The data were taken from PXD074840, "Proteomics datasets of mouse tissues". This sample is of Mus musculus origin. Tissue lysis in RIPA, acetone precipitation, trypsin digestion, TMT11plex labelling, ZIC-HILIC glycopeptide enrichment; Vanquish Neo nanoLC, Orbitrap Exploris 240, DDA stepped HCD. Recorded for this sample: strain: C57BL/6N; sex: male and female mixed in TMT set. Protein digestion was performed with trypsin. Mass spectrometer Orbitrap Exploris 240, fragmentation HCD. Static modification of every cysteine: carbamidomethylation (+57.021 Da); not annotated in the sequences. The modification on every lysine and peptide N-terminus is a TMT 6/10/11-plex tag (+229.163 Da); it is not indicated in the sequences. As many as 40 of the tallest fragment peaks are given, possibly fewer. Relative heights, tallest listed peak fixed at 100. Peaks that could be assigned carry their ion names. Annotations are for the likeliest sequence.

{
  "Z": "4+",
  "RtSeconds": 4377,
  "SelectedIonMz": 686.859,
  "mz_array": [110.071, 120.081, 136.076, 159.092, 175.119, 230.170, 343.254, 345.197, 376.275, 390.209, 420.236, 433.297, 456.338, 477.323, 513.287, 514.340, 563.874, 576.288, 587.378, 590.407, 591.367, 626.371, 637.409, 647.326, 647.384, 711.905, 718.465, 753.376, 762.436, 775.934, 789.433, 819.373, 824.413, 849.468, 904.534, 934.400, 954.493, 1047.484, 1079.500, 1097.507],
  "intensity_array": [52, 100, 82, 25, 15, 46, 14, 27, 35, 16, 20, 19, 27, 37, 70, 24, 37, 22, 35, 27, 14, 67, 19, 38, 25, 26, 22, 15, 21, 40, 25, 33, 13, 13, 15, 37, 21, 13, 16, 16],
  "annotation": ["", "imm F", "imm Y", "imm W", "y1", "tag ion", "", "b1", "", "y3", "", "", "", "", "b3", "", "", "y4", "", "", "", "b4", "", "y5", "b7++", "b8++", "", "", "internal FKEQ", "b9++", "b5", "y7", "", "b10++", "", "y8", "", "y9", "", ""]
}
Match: DPAIYFKEQFLDGDAWTNR, probability 0.99
Modified residues: only the fixed ones | Matched intensity: 61% | Bonds covered: 14 of 18 | Protein match: Calreticulin (Calr, P14211) | Location: 18-36 | Protein's organism: Mus musculus | Observed mass: 2743.407 Da